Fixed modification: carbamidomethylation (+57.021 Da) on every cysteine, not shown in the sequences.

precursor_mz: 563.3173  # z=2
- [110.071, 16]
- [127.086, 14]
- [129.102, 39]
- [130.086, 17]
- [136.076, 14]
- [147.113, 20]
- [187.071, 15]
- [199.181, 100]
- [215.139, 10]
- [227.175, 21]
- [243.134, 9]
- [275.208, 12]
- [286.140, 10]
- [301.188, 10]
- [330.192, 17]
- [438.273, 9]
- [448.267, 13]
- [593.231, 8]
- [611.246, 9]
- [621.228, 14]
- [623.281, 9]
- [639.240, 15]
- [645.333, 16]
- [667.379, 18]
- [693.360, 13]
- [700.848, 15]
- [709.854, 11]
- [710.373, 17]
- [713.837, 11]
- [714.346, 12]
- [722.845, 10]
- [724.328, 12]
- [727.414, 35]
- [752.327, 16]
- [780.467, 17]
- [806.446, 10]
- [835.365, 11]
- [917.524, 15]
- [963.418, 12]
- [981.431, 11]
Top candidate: DAVLPPTVSAR
P(correct): 90%
Calculated monoisotopic mass: 1124.6190 Da
Mass error: +1.0 ppm
Protein match: Transketolase (tkt, P9WG25)
Protein positions: 633-643
Taxon: Mycobacterium tuberculosis
Residues the ladder does not order: D1-A2, P5-R11
Ion assignments: 727.414 [y7], 187.071 [b2], 286.140 [b3], 710.373 [y7-NH3]

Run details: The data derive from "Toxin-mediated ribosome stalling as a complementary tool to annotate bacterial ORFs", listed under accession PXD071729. Sample species: Mycobacterium tuberculosis H37Rv. Proteins were digested with trypsin. The instrument used was Orbitrap Eclipse.